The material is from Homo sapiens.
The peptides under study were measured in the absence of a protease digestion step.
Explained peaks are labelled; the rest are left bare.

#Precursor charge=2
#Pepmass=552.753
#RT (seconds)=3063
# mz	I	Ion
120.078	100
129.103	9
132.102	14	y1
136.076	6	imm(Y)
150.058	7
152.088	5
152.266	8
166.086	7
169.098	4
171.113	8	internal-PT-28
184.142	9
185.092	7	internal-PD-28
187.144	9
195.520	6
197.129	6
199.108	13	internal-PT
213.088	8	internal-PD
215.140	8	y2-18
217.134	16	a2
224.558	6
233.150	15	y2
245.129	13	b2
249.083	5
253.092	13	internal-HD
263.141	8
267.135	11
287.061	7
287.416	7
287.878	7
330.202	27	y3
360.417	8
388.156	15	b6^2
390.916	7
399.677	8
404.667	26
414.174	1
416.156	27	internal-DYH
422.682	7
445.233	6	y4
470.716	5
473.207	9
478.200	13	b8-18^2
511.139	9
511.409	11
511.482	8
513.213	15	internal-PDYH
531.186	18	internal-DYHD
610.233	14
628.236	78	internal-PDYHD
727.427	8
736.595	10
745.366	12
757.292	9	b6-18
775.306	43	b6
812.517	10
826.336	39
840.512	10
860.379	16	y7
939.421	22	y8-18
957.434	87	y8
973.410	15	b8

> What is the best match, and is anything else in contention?
FPDYHDPTI - 99%

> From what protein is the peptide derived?
GTP-binding protein Rit2 (RIT2, Q99578), residues 45 to 53.

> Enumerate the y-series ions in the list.
y1, y2, y3, y4, y7 and y8.